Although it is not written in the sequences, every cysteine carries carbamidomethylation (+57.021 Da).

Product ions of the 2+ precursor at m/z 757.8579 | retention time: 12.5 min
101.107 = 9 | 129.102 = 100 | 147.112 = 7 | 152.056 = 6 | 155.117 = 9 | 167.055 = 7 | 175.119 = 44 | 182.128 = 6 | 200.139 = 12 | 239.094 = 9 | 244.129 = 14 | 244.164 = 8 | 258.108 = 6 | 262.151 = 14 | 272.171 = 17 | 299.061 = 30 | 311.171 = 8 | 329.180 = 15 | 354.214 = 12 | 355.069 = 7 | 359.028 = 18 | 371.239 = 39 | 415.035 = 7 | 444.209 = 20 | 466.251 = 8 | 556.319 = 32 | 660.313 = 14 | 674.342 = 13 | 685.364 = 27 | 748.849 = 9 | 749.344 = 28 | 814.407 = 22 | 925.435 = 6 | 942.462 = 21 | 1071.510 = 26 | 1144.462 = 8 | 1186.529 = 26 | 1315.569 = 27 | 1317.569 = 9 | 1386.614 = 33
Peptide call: KAEDEQEEGQPVR, very strong
Modified residues: none; Intensity explained: 59%; Protein's organism: Homo sapiens; Neutral mass: 1513.701 Da
Assigned peaks: 175.119: y1 | 371.239: y3 | 556.319: y5 | 685.364: y6 | 814.407: y7 | 942.462: y8 | 1071.510: y9 | 1186.529: y10 | 1315.569: y11 | 1386.614: y12 | 200.139: b2 | 329.180: b3 | 444.209: b4 | 1144.462: b10 | 354.214: y3-NH3 | 925.435: y8-NH3 | 182.128: b2-H2O | 311.171: b3-H2O | 101.107: a1 | 748.849: prec-H2O^2 | 749.344: prec-NH3^2 | 258.108: internal EQ

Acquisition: The sample was sourced from Homo sapiens. Sample conditions: run type: fraction series; strain: HCCLM3; material: cells; health: hepatocellular carcinoma; method: Q Exactive, data-dependent LC-MS/MS. The data were collected using HCD fragmentation.